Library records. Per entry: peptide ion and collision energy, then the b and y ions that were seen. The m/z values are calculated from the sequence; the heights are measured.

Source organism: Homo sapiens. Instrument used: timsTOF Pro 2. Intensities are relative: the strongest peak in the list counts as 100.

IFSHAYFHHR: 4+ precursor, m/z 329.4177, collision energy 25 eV
312.178 24 y2
380.188 25 y5++
415.706 31 y6++
449.237 33 y3
484.236 20 y7++
527.752 30 y8++
596.305 100 y4
759.369 28 y5
830.406 41 y6

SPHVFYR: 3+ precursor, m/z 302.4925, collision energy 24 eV
243.129 3 y3++
322.151 32 b3
338.182 41 y2
361.193 48 y5++
485.251 35 y3
584.319 100 y4
721.378 84 y5

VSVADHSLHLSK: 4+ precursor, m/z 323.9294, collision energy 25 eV
234.145 72 y2
299.190 87 y5++
347.229 52 y3
411.235 100 y7++
468.749 76 y8++
484.288 48 y4
597.372 51 y5
684.404 52 y6
821.463 22 y7
936.490 50 y8
946.474 53 b9

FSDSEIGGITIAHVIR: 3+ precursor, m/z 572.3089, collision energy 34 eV
288.203 6 y2
298.187 65 y5++
350.135 37 b3
387.271 23 y3
405.253 78 y7++
437.167 25 b4
461.795 77 y8++
518.817 68 y10++
524.330 61 y4
566.209 81 b5
575.359 63 y11++
595.367 97 y5
639.880 36 y12++
679.293 33 b6
683.396 61 y13++
708.452 25 y6
784.426 98 y15++
809.499 68 y7
922.583 19 y8
979.605 100 y9
1007.468 20 b10
1036.626 90 y10
1149.710 29 y11

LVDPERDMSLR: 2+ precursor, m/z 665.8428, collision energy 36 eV
328.187 60 b3
506.276 90 y4
554.282 64 b5
621.302 53 y5
777.404 45 y6
825.410 7 b7
1003.499 69 y8
1043.483 100 b9
1118.526 36 y9
1156.567 66 b10
1217.594 36 y10

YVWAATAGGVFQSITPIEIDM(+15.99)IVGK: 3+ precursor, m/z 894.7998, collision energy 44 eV
591.293 70 b5
678.349 54 y6
763.377 100 b7
791.433 57 y7
920.476 62 y8
976.489 28 b10
1130.613 43 y10
1231.660 50 y11

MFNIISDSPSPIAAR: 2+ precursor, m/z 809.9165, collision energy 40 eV
246.156 30 y2
279.116 18 b2
317.193 23 y3
393.159 86 b3
430.277 18 y4
506.243 49 b4
527.330 12 y5
614.362 15 y6
619.327 18 b5
706.359 15 b6
711.415 85 y7
798.447 31 y8
821.386 14 b7
908.418 11 b8
913.474 50 y9
1000.506 100 y10
1005.471 16 b9
1113.590 32 y11
1226.674 12 y12
1340.717 17 y13

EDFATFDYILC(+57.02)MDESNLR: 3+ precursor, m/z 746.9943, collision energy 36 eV
392.145 31 b3
402.246 35 y3
432.698 35 y7++
463.182 29 b4
489.278 68 y4
512.713 52 y8++
564.230 30 b5
569.255 47 y9++
618.321 25 y5
625.797 42 y10++
707.329 45 y11++
711.298 19 b6
733.348 74 y6
764.842 47 y12++
826.325 100 b7
864.388 65 y7
888.900 41 y14++
989.389 45 b8
997.953 37 y16++
1024.419 100 y8
1102.473 30 b9
1137.503 78 y9
1215.557 24 b10
1250.587 8 y10
1413.650 13 y11

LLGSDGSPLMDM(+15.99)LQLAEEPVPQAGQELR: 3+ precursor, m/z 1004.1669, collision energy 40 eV
288.203 54 y2
417.246 56 y3
449.741 82 y8++
486.256 55 b5
499.275 82 y9++
543.277 5 b6
545.304 14 y4
547.801 60 y10++
602.326 34 y5
612.323 72 y11++
630.309 38 b7
673.363 44 y6
676.844 100 y12++
712.362 76 y13++
768.904 91 y14++
801.421 29 y7
832.934 33 y15++
840.446 13 b9
898.474 90 y8
997.543 39 y9
1086.514 5 b11
1094.595 51 y10
1191.096 79 y21++
1223.638 38 y11
1233.549 56 b12
1234.612 48 y22++
1346.633 27 b13
1352.680 23 y12
1423.718 7 y13
1474.692 59 b14
1587.776 52 b15
1658.813 5 b16

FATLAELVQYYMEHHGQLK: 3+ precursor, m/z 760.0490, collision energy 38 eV
433.245 5 b4
490.243 6 y8++
504.282 30 b5
582.336 20 y5
653.306 33 y10++
717.335 31 y11++
719.395 48 y6
766.869 84 y12++
823.411 55 y13++
848.437 82 y7
887.933 49 y14++
923.451 100 y15++
979.478 34 y8
979.993 50 y16++
1030.517 55 y17++
1066.036 45 y18++
1066.517 40 b18++
1142.541 25 y9
1305.604 29 y10
1433.663 19 y11
1645.816 17 y13

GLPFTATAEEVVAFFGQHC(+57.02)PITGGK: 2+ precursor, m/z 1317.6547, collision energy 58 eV
475.287 6 y5
572.340 49 y6
688.366 49 b7
732.371 43 y7
759.404 100 b8
869.430 38 y8
888.446 32 b9
1017.489 72 b10
1054.510 41 y10
1201.578 44 y11
1215.626 33 b12
1419.684 32 y13
1617.821 27 y15

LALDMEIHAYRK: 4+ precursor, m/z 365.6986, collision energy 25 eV
337.690 75 y5++
394.232 100 y6++
413.239 65 b4
458.754 60 y7++
466.277 20 y3
524.274 59 y8++
537.314 76 y4
638.329 45 y10++
657.337 29 b11++
674.373 58 y5
787.457 56 y6
916.500 25 y7

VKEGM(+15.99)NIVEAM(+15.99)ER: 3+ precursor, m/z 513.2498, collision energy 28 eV
338.160 64 b6++
357.213 34 b3
394.702 54 b7++
451.197 51 y3
522.234 29 y4
561.270 25 b5
651.277 39 y5
675.313 54 b6
719.837 42 y12++
750.345 100 y6
788.397 42 b7
887.466 26 b8
1234.581 35 b11